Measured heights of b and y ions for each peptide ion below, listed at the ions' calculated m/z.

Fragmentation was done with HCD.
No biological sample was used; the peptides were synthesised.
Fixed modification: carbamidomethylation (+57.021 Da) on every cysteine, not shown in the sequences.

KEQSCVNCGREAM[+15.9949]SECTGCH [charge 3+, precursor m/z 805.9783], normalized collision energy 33
156.08; 999 <y1+>,
258.14; 88 <b2+>,
316.11; 140 <y2+>,
373.13; 193 <y3+>,
386.20; 70 <b3+>,
473.24; 35 <b4+>,
474.18; 105 <y4+>,
610.27; 35 <b10++>,
633.27; 18 <b5+>,
634.21; 105 <y5+>,
674.79; 35 <b11++>,
705.76; 18 <y12++>,
732.33; 35 <b6+>,
763.25; 35 <y6+>,
783.83; 53 <b13++>,
785.78; 35 <y13++>,
827.34; 18 <b14++>,
842.80; 123 <y14++>,
846.38; 18 <b7+>,
850.28; 70 <y7+>,
891.86; 53 <b15++>,
892.33; 105 <y15++>,
971.88; 18 <b16++>,
972.35; 70 <y16++>,
1015.87; 158 <y17++>,
1050.91; 35 <b18++>,
1068.35; 18 <y9+>,
1079.90; 70 <y18++>,
1130.93; 70 <b19++>,
1144.42; 105 <y19++>

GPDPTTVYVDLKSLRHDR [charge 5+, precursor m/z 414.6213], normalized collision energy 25
155.08; 30 <b2+>,
175.12; 80 <y1+>,
270.11; 170 <b3+>,
342.21; 470 <y8+++>,
367.16; 40 <b4+>,
380.55; 40 <y9+++>,
392.21; 150 <y6++>,
413.57; 190 <y10+++>,
456.26; 120 <y7++>,
467.92; 999 <y11+++>,
500.95; 270 <y12+++>,
512.80; 120 <y8++>,
534.63; 70 <y13+++>,
569.26; 130 <b6+>,
570.32; 509 <y9++>,
619.85; 300 <y10++>,
701.38; 270 <y11++>

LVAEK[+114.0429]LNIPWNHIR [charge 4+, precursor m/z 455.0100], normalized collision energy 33
175.12; 80 <y1+>,
213.13; 20 <y3++>,
213.16; 160 <b2+>,
270.16; 20 <y4++>,
274.82; 20 <y6+++>,
284.20; 30 <b3+>,
288.20; 50 <y2+>,
363.20; 40 <y5++>,
411.72; 749 <y6++>,
413.24; 20 <b4+>,
425.26; 90 <y3+>,
468.26; 70 <y7++>,
525.29; 20 <y8++>,
535.63; 20 <y12+++>,
539.30; 380 <y4+>,
581.83; 30 <y9++>,
655.38; 40 <b5+>,
702.90; 30 <y10++>,
725.38; 360 <y5+>,
767.42; 20 <y11++>,
768.46; 20 <b6+>,
802.94; 10 <y12++>,
822.44; 999 <y6+>,
882.50; 20 <b7+>,
935.52; 30 <y7+>,
1049.56; 40 <y8+>,
1162.65; 20 <y9+>

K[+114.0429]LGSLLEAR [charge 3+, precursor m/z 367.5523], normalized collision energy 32
175.12; 350 <y1+>,
244.65; 50 <y4++>,
246.16; 629 <y2+>,
356.23; 110 <b2+>,
375.20; 999 <y3+>,
413.25; 120 <b3+>,
488.28; 689 <y4+>,
500.28; 220 <b4+>,
601.37; 120 <y5+>,
613.37; 190 <b5+>,
688.40; 60 <y6+>,
745.42; 90 <y7+>

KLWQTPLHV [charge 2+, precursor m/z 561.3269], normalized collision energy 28
118.09; 20 <y1+>,
242.19; 190 <b2+>,
255.15; 759 <y2+>,
368.23; 30 <y3+>,
428.27; 130 <b3+>,
440.74; 80 <y7++>,
465.28; 509 <y4+>,
502.79; 819 <b8++>,
556.32; 40 <b4+>,
566.33; 360 <y5+>,
657.37; 150 <b5+>,
694.39; 210 <y6+>,
754.42; 20 <b6+>,
867.51; 899 <b7+>,
880.47; 999 <y7+>,
993.55; 480 <y8+>,
1004.57; 40 <b8+>

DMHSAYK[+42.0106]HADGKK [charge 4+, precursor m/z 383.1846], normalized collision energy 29
147.11; 599 <y1+>,
166.62; 999 <y3++>,
259.65; 40 <y5++>,
275.21; 30 <y2+>,
328.18; 450 <y6++>,
330.18; 30 <y8+++>,
332.23; 290 <y3+>,
382.87; 30 <y10+++>,
384.13; 300 <b3+>,
413.23; 619 <y7++>,
428.55; 230 <y11+++>,
447.26; 200 <y4+>,
471.17; 110 <b4+>,
472.23; 110 <y12+++>,
494.76; 430 <y8++>,
518.29; 410 <y5+>,
530.28; 170 <y9++>,
542.20; 100 <b5+>,
573.80; 250 <y10++>,
655.35; 400 <y6+>,
825.46; 30 <y7+>,
988.52; 30 <y8+>

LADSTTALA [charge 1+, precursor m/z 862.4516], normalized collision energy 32
185.13; 757 <b2+>,
203.14; 314 <y2+>,
300.16; 999 <b3+>,
375.22; 86 <y4+>,
387.19; 200 <b4+>,
488.24; 143 <b5+>,
589.28; 542 <b6+>,
660.32; 614 <b7+>,
773.40; 128 <b8+>

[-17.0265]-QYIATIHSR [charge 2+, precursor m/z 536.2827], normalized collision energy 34
175.12; 110 <y1+>,
256.65; 60 <y4++>,
262.15; 270 <y2+>,
275.10; 50 <b2+>,
307.17; 170 <y5++>,
342.69; 330 <y6++>,
388.19; 470 <b3+>,
399.21; 679 <y3+>,
459.22; 130 <b4+>,
512.29; 519 <y4+>,
560.27; 90 <b5+>,
613.34; 799 <y5+>,
684.38; 999 <y6+>,
797.46; 90 <y7+>,
810.41; 10 <b7+>

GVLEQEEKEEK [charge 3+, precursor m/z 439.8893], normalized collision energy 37
147.11; 706 <y1+>,
157.10; 999 <b2+>,
267.15; 22 <y4++>,
270.18; 43 <b3+>,
276.16; 684 <y2+>,
331.67; 33 <y5++>,
396.19; 33 <y6++>,
405.20; 500 <y3+>,
460.22; 109 <y7++>,
524.74; 152 <y8++>,
533.29; 597 <y4+>,
581.29; 109 <y9++>,
662.34; 434 <y5+>,
791.38; 521 <y6+>,
919.44; 261 <y7+>,
1048.48; 185 <y8+>

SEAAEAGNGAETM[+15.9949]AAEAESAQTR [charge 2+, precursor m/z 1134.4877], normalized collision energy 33
175.12; 240 <y1+>,
217.08; 500 <b2+>,
276.17; 270 <y2+>,
288.12; 959 <b3+>,
359.16; 370 <b4+>,
404.23; 250 <y3+>,
475.26; 230 <y4+>,
488.20; 160 <b5+>,
559.24; 100 <b6+>,
562.29; 929 <y5+>,
616.26; 40 <b7+>,
691.34; 440 <y6+>,
730.30; 50 <b8+>,
762.37; 999 <y7+>,
787.32; 50 <b9+>,
891.42; 859 <y8+>,
962.45; 849 <y9+>,
1033.49; 829 <y10+>,
1180.53; 240 <y11+>,
1281.57; 410 <y12+>,
1410.62; 340 <y13+>,
1481.65; 100 <y14+>,
1538.68; 220 <y15+>,
1652.72; 50 <y16+>,
1709.74; 240 <y17+>,
1780.78; 100 <y18+>

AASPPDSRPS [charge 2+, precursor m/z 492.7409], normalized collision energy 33
143.08; 90 <b2+>,
203.10; 10 <y2+>,
230.11; 50 <b3+>,
329.66; 160 <y6++>,
378.19; 999 <y7++>,
421.70; 50 <y8++>,
446.24; 130 <y4+>,
561.26; 50 <y5+>,
658.32; 450 <y6+>,
755.37; 140 <y7+>,
842.40; 40 <y8+>

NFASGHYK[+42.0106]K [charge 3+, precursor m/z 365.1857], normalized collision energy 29
147.11; 120 <y1+>,
262.12; 20 <b2+>,
309.17; 569 <y4++>,
317.22; 230 <y2+>,
337.68; 380 <y5++>,
381.20; 999 <y6++>,
416.72; 310 <y7++>,
480.28; 440 <y3+>,
490.25; 30 <y8++>,
617.34; 110 <y4+>,
674.36; 120 <y5+>,
761.39; 130 <y6+>,
832.43; 30 <y7+>